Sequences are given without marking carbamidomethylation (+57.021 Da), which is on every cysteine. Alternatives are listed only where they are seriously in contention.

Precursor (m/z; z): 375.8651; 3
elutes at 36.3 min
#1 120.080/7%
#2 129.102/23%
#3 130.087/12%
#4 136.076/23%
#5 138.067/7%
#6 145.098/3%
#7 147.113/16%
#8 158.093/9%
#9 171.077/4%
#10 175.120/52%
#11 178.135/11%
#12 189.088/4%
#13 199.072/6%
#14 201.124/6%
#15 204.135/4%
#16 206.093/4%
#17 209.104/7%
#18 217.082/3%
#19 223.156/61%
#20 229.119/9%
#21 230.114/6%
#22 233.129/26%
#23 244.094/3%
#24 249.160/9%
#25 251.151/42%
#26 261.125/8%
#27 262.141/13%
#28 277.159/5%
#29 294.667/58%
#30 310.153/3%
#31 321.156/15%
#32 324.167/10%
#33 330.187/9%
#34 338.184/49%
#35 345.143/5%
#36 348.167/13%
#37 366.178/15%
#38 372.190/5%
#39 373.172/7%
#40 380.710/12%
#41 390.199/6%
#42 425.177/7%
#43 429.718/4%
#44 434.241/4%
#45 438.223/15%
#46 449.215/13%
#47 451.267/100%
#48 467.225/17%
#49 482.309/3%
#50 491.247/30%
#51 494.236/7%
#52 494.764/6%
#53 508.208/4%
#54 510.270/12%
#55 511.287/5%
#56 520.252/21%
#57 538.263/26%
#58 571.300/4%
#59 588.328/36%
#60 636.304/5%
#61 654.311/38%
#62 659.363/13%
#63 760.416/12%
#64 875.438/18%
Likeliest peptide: HIDTAHLYR - 0.99
Mods: none; Calculated mass: 1124.5727 Da; Mass error: +0.7 ppm; Share of listed intensity explained: 71%; Backbone bonds with an ion: 8 of 8; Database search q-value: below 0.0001; Measured neutral mass: 1124.573 Da
Ions assigned:
175.120	y1
338.184	y2
451.267	y3
588.328	y4
294.667	y4^2+
659.363	y5
330.187	y5^2+
760.416	y6
380.710	y6^2+
875.438	y7
438.223	y7^2+
494.764	y8^2+
251.151	b2
366.178	b3
467.225	b4
538.263	b5
158.093	y1-NH3
321.156	y2-NH3
434.241	y3-NH3
571.300	y4-NH3
348.167	b3-H2O
449.215	b4-H2O
520.252	b5-H2O
223.156	a2
510.270	a5
189.088	int DT-CO
199.072	int DT-H2O
201.124	int ID-CO
209.104	int AH
217.082	int DT
229.119	int ID
310.153	int TAH
425.177	int DTAH
136.076	imm Y

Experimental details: The material is from Bombyx mori. Experimental condition: material: whole animal; time: pupa, day 3 post-pupation; stage: pupa. Digestion protease: trypsin. Precursors were fragmented using HCD; instrument: Orbitrap Exploris 480.